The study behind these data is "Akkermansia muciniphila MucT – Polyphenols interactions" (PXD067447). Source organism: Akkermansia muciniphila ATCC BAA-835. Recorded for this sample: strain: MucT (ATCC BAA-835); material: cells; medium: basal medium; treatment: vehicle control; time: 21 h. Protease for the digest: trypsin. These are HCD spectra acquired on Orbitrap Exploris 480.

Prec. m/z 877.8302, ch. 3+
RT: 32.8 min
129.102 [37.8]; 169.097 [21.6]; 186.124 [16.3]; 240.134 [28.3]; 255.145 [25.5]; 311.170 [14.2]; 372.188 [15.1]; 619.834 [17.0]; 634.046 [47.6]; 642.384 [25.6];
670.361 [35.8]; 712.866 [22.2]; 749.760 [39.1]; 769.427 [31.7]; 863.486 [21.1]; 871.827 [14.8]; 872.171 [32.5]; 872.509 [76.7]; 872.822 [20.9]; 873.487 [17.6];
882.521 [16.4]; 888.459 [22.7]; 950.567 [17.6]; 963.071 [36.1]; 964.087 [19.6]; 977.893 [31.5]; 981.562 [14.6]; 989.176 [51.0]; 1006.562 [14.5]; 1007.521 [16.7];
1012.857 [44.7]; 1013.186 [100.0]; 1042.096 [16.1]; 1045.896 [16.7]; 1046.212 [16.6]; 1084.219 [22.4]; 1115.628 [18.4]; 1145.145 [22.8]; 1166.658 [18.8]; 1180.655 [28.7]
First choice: LAAEFAERPPRGEIVLLVGGVNAPR
Assignment confidence: probable, 90%
Calculated mass: 2630.4657 Da | Precursor mass error: +1.2 ppm | Share of listed intensity explained: 36% | Cleavages seen: 9 of 24 | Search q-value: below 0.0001 | Protein: Ribosomal RNA small subunit methyltransferase I (rsmI, B2UPG8) | Species: Akkermansia muciniphila | Precursor neutral mass: 2630.469 Da
Identified fragments: [(670.361, "y(7)"), (769.427, "y(8)"), (882.521, "y(9)"), (872.509, "y(17)^2"), (950.567, "y(18)^2"), (888.459, "b(8)"), (619.834, "b(11)^2"), (712.866, "b(13)^2"), (981.562, "b(18)^2"), (1145.145, "b(22)^2"), (1180.655, "b(23)^2"), (255.145, "y(2)-NH3"), (1006.562, "y(19)-NH3^2"), (1042.096, "y(20)-NH3^2"), (1115.628, "y(21)-NH3^2"), (871.827, "p-H2O^3")]